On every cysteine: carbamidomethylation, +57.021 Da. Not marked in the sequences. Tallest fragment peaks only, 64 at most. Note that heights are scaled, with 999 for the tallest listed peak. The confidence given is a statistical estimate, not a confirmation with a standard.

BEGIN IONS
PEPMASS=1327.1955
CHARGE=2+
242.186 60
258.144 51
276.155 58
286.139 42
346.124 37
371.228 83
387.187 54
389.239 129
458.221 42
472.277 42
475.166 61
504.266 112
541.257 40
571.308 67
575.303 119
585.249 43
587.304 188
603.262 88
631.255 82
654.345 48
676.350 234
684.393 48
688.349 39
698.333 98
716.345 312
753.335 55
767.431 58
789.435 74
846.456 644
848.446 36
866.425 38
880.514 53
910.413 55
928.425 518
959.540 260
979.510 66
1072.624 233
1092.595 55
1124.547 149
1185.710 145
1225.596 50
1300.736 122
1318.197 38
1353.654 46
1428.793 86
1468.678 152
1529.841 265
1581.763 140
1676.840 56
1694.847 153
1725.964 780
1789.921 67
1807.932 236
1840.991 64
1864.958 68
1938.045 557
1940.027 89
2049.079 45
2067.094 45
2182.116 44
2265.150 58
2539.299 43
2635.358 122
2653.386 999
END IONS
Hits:
#1 IKETDEPDPVTQDILIGLTADLEK: 99%
PTMs: none; Molecular formula: C116H193N27O43; Calculated mass: 2652.3746 Da; Precursor error: +0.7 ppm; Explained intensity: 88%; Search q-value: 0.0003; Taxon: Streptomyces rimosus
What each peak is:
m/z 242.186: b2+
m/z 258.144: y2-H2O+
m/z 276.155: y2+
m/z 346.124: int ETD
m/z 371.228: b3+
m/z 389.239: y3+
m/z 458.221: int TQDI
m/z 472.277: b4+
m/z 475.166: int ETDE
m/z 504.266: y4+
m/z 575.303: y5+
m/z 587.304: b5+
m/z 654.345: int PVTQDI
m/z 676.350: y6+
m/z 688.349: a6+
m/z 698.333: b6-H2O+
m/z 716.345: b6+
m/z 789.435: y7+
m/z 846.456: y8+
m/z 910.413: b8-H2O+
m/z 928.425: b8+
m/z 959.540: y9+
m/z 1072.624: y10+
m/z 1124.547: b10+
m/z 1185.710: y11+
m/z 1225.596: b11+
m/z 1300.736: y12+
m/z 1318.197: parent-H2O++
m/z 1353.654: b12+
m/z 1428.793: y13+
m/z 1468.678: b13+
m/z 1529.841: y14+
m/z 1581.763: b14+
m/z 1676.840: b15-H2O+
m/z 1694.847: b15+
m/z 1725.964: y16+
m/z 1789.921: b16-H2O+
m/z 1807.932: b16+
m/z 1840.991: y17+
m/z 1864.958: b17+
m/z 1938.045: y18+
m/z 2049.079: y19-H2O+
m/z 2067.094: y19+
m/z 2182.116: y20+
m/z 2265.150: b21+
m/z 2653.386: parent+

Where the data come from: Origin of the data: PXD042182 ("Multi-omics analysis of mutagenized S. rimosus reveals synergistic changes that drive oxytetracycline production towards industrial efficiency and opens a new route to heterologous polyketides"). Taxon: Streptomyces rimosus subsp. rimosus. Sample details: material: cells. Proteins were digested with trypsin. Recorded on Q Exactive HF. These are deconvoluted peaks, so an ion of higher charge, the precursor included, can appear at its 1+ m/z.